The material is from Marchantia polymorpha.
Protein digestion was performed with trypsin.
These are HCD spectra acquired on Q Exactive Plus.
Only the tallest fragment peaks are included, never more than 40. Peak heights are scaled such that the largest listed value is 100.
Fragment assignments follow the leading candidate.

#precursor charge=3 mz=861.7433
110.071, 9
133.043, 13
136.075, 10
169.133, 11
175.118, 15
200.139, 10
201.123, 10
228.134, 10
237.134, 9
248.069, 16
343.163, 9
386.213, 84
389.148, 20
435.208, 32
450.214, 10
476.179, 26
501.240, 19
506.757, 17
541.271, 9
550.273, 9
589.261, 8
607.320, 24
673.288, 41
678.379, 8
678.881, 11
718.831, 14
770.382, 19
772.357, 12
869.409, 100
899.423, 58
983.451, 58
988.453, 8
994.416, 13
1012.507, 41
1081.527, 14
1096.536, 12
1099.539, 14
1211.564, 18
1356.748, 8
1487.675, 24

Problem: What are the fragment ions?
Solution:
* 175.118 = y1 +R
* 386.213 = y3 +PN
* 501.240 = y4 +D
* 673.288 = y6 +GD
* 772.357 = y7 +V
* 869.409 = y8 +P
* 435.208 = y8++
* 983.451 = y9 +N
* 1096.536 = y10 +I
* 1211.564 = y11 +D
* 237.134 = b2 +HV
* 607.320 = b5 +QLE
* 770.382 = b6 +Y
* 899.423 = b7 +E
* 450.214 = b7++
* 1012.507 = b8 +I
* 506.757 = b8++
* 1099.539 = b9 +S
* 550.273 = b9++
* 1487.675 = b12 +C[Carbamidomethyl]LD
* 1081.527 = b9-H2O
* 541.271 = b9-H2O++
* 200.139 = VQ-CO internal
* 201.123 = IS internal
* 228.134 = VQ internal
* 248.069 = SC[Carbamidomethyl] internal
* 343.163 = DIN internal
* 389.148 = C[Carbamidomethyl]LD internal
* 476.179 = SC[Carbamidomethyl]LD internal
* 110.071 = imm. H
* 133.043 = imm. C(cam)
* 136.075 = imm. Y

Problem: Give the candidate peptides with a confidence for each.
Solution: HVQLEYEISC[Carbamidomethyl]LDINPVGDDPNR
Confidence: firm, 99%

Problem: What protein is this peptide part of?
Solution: DNA damage-binding protein 1 (AXG93_2227s1070, A0A176VZA6), residues 473 to 494; number of other genes with the same peptide: 1.

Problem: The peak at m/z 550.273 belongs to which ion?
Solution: Identity of m/z 550.273: b9++ - the first 9 residues (HVQLEYEIS), charge 2+.